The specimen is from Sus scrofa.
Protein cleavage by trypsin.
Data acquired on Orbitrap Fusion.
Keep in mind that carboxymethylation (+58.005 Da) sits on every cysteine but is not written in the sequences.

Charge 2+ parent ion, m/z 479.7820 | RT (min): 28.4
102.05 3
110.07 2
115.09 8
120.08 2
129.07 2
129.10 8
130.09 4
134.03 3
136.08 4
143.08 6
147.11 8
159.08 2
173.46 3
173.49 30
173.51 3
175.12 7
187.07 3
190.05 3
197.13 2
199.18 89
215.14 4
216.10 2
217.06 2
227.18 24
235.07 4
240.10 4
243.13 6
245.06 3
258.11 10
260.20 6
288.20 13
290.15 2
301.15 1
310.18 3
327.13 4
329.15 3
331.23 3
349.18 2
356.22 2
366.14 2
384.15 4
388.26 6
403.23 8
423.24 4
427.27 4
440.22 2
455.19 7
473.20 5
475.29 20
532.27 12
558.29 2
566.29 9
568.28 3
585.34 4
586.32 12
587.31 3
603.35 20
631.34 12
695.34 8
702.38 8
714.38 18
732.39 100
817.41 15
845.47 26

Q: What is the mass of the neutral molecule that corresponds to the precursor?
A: It is 957.549 Da, since (m/z − 1.00728) × 2 gives that value.

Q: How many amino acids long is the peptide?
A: Its length is 9 residues.

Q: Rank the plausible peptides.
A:
  LLEQSGALK (99%)

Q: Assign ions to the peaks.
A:
- E immonium, 102.05
- GA internal, 129.07
- y1-H2O, 129.10
- y1-NH3, 130.09
- y1, 147.11
- a2, 199.18
- LE-CO internal, 215.14
- QS internal, 216.10
- b2, 227.18
- EQ-H2O internal, 240.10
- LE internal, 243.13
- EQ internal, 258.11
- y2, 260.20
- y3, 331.23
- b3, 356.22
- y4, 388.26
- y8^2, 423.24
- y5, 475.29
- y6-H2O, 585.34
- y6-NH3, 586.32
- y6, 603.35
- y7-H2O, 714.38
- y7, 732.39
- y8, 845.47

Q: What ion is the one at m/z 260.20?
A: The ion observed at m/z 260.20 is y2. It represents the last 2 residues (LK), charge 1+.

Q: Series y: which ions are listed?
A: y1, y2, y3, y4, y5, y6, y7 and y8.

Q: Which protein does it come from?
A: Lambda-crystallin homolog (CRYL1, Q8SQ26), residues 58 to 66 (not unique: other genes encoding it, 9).